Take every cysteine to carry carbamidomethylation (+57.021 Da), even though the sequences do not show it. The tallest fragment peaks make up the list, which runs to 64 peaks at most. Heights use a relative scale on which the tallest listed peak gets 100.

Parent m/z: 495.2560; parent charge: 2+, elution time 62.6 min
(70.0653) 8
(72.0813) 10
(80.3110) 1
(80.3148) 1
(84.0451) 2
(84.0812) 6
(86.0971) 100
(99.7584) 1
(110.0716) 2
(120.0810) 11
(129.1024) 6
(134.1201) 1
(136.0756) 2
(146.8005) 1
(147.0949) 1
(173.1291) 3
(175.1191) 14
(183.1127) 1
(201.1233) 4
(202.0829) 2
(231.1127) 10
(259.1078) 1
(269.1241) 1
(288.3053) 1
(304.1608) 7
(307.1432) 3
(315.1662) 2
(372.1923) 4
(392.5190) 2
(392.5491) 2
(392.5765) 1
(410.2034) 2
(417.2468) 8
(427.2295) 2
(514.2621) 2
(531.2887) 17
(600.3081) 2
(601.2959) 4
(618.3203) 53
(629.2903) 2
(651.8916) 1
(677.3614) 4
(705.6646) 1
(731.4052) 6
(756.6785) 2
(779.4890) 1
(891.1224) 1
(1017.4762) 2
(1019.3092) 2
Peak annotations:
y1 +R: 175.12
y2 +E: 304.16
y3 +L: 417.25
y4 +N: 531.29
y5 +S: 618.32
y6 +L: 731.41
b2 +(pyro)-QF: 259.11
b3 +L: 372.19
y4-NH3: 514.26
y5-H2O: 600.31
y5-NH3: 601.30
a1: 84.05
a2: 231.11
int(LS-CO): 173.13
int(LS-H2O): 183.11
int(LS): 201.12
int(SN): 202.08
int(LSN): 315.17
Imm-L/I: 86.10
Imm-F: 120.08
ID: (pyro)-QFLSNLER, very strong
Chemical formula: C44H68N12O14
Monoisotopic mass: 988.4978 Da
Precursor mass error: -0.4 ppm
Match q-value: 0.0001
Measured neutral mass: 988.497 Da
Order not shown by the fragments: Q1-F2

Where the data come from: Material from Schistosoma mansoni was analysed. The sample: material: esophageal fragment; time: adult, 45 days after mouse infection. Protein cleavage by trypsin.